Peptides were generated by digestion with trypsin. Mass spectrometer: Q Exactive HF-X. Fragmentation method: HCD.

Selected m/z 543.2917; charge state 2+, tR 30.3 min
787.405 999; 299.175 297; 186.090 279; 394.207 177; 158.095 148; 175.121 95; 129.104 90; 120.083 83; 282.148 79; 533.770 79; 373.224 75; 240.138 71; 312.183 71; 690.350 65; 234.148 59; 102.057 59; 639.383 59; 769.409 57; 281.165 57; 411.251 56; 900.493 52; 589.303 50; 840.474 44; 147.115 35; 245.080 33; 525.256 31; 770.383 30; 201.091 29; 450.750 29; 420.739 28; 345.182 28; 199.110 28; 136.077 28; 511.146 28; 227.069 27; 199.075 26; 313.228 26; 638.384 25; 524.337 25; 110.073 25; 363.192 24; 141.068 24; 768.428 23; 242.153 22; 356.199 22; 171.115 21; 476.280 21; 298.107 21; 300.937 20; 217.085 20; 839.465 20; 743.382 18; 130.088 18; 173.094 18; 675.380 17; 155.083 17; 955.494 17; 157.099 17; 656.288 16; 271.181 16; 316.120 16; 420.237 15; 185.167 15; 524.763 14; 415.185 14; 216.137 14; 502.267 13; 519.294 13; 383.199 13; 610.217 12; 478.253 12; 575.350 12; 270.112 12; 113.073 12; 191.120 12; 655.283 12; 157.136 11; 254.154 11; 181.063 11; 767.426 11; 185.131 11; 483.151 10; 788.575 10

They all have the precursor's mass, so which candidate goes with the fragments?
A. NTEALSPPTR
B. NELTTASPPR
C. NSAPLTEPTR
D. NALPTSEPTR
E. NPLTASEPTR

D fits best. Number of matched b and y ions: 2 for A, 1 for B, 3 for C, 11 for D and 4 for E.

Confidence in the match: 99%
Fragment assignments: 175.121 [y1]; 373.224 [y3]; 502.267 [y4]; 589.303 [y5]; 690.350 [y6]; 787.405 [y7]; 394.207 [y7++]; 900.493 [y8]; 450.750 [y8++]; 186.090 [b2]; 299.175 [b3]; 356.199 [y3-NH3]; 770.383 [y7-NH3]; 281.165 [b3-H2O]; 282.148 [b3-NH3]; 158.095 [a2]; 271.181 [a3]; 157.136 [internal AL-CO]; 171.115 [internal PT-CO]; 185.131 [internal AL]; 199.075 [internal SE-H2O]; 199.110 [internal PT]; 217.085 [internal SE]; 102.057 [Imm-E]